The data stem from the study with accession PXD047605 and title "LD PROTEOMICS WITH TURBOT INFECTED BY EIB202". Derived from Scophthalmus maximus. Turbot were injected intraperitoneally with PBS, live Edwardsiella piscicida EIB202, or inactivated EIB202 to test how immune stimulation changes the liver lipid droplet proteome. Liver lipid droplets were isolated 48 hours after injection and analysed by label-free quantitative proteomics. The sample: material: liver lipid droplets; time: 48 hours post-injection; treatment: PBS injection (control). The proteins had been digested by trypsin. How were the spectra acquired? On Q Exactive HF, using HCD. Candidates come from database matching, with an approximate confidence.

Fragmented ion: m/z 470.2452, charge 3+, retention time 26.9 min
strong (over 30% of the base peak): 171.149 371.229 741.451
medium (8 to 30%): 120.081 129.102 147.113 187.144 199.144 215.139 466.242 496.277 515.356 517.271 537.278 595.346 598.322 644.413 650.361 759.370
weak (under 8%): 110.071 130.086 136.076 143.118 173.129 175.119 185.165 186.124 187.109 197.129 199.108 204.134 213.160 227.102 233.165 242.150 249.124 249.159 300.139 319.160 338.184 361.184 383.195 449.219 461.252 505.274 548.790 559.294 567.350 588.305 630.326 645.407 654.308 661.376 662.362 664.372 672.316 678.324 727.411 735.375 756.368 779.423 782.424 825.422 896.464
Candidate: (+57.02)-MKLEAEIAQYR
P(correct): 30%
Other contenders: MK(+57.02)LEAEIAQYR - 5%; something unlisted - 65%
The fragments leave the site open.
Neutral mass: 1407.714 Da
Peak assignments, taking the likeliest candidate: 537.278 (y4) | 759.370 (b6) | 650.361 (y5) | 466.242 (y3) | 136.076 (Imm-Y) | 175.119 (y1) | 338.184 (y2) | 300.139 (b2-NH3) | 630.326 (b5) | 559.294 (b4) | 449.219 (y3-NH3)